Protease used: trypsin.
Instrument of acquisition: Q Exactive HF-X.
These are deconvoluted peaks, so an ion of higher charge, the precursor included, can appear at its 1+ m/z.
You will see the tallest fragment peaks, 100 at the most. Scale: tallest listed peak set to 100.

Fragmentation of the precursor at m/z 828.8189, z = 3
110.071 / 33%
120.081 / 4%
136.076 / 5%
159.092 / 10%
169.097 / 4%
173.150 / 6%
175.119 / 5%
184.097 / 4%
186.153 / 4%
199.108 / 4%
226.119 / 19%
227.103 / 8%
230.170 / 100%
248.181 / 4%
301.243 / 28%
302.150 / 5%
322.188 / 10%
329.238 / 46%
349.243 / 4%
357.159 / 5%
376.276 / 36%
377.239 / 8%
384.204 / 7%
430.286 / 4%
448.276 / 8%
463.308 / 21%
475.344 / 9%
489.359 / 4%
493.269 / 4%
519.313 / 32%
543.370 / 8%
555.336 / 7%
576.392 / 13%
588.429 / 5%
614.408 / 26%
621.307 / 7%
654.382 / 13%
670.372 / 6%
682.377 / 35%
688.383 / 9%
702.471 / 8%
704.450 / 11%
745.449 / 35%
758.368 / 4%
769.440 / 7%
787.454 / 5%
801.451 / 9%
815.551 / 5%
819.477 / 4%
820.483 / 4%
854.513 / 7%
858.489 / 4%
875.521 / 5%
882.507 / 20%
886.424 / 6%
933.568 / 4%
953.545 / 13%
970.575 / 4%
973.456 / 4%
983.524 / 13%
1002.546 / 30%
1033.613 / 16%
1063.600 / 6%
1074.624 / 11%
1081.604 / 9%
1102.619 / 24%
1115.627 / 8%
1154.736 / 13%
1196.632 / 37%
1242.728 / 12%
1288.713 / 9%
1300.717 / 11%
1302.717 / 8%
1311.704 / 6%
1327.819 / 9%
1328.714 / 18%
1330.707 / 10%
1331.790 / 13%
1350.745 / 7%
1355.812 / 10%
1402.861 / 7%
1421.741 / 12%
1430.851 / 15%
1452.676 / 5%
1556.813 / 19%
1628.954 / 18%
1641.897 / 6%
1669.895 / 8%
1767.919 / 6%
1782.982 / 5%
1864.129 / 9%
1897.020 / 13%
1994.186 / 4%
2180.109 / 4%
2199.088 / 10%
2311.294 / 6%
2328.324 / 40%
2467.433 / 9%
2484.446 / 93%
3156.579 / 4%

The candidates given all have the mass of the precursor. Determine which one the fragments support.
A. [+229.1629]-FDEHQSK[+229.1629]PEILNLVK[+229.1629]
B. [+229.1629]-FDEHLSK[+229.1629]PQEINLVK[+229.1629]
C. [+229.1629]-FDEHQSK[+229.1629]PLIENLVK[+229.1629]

Best fit: A

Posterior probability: 99%
Annotation:
- 110.07: Imm-H
- 120.08: Imm-F
- 230.17: whole tag
- 349.24: a1
- 376.28: y1
- 377.24: b1
- 475.34: y2
- 588.43: y3
- 621.31: b3
- 702.47: y4
- 758.37: b4
- 815.55: y5
- 886.42: b5
- 973.46: b6
- 1154.74: y8
- 1242.73: p++
- 1302.72: a7
- 1330.71: b7
- 1556.81: b9
- 1641.90: a10
- 1669.90: b10
- 1782.98: b11
- 1864.13: y12
- 1897.02: b12
- 2484.45: p